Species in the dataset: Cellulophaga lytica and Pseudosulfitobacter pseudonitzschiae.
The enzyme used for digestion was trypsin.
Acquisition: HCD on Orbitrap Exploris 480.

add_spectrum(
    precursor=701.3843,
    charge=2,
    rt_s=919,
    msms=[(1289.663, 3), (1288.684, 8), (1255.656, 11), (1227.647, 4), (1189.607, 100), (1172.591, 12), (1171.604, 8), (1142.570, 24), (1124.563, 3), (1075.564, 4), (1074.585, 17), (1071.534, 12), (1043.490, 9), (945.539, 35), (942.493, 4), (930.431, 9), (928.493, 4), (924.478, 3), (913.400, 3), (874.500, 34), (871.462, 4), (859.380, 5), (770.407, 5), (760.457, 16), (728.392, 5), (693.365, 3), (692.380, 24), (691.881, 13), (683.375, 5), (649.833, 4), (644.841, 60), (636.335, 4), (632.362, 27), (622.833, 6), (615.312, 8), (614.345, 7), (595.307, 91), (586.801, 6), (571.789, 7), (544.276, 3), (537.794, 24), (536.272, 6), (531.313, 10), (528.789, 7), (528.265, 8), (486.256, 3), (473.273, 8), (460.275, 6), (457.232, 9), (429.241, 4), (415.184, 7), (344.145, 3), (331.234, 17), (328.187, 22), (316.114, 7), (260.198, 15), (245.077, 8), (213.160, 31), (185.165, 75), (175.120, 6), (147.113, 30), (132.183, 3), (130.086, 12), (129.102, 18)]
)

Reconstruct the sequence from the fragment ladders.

The precursor sits at m/z 701.3843 with charge 2+, so the neutral mass is 1400.754 Da.

y-ion series, C-terminus onward, starting at 19.018 (water plus a proton):
y1 147.113: +128.095 = K
y2 260.198: +113.085 = L/I
y3 331.234: +71.036 = A
y4 460.275: +129.041 = E
y5 531.313: +71.038 = A
y6 632.362: +101.049 = T
y7 760.457: +128.095 = K
y8 874.500: +114.043 = N
y9 945.539: +71.039 = A
y10 1074.585: +129.046 = E
y11 1189.607: +115.022 = D
y12 1288.684: +99.077 = V
The last y ion falls 113.08 short of MH+, which corresponds to L/I

The b series is read from the N-terminus and starts from a proton (1.007):
b2 213.160: +212.153 = possibly L/I + V
b3 328.187: +115.027 = D
b4 457.232: +129.045 = E
b5 528.265: +71.033 = A
b7 770.407: +242.142 = possibly E + L/I, or K + N
b9 942.493: +172.086 = possibly A + T
b10 1071.534: +129.041 = E
b11 1142.570: +71.036 = A
b12 1255.656: +113.086 = L/I
Last b ion to MH+ minus water: 128.09 = K

IVDEANKTAEALK matches; calculated mass 1400.751 Da. Note that the steps do not separate L from I.

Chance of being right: 99%
Peak assignments: y11+ 1189.607, y11++ 595.307, a2+ 185.165, y12++ 644.841, y9+ 945.539, y8+ 874.500, b2+ 213.160, y1+ 147.113, y6+ 632.362, b11+ 1142.570, parent-H2O++ 692.380, y10++ 537.794, b3+ 328.187, y1-H2O+ 129.102, y10+ 1074.585, y3+ 331.234, y7+ 760.457, y2+ 260.198, y1-NH3+ 130.086, y11-NH3+ 1172.591, b10+ 1071.534, b12+ 1255.656, y5+ 531.313, b4+ 457.232, y12+ 1288.684, y11-H2O+ 1171.604, int. DE 245.077, y9++ 473.273, b5+ 528.265, y6-H2O+ 614.345, int. DEA 316.114, int. VDEA 415.184, y10-H2O++ 528.789, b11++ 571.789, b10++ 536.272, y4+ 460.275, b7+ 770.407, y8-NH3++ 429.241, b9+ 942.493, b11-H2O+ 1124.563, int. VDE 344.145, b9-H2O+ 924.478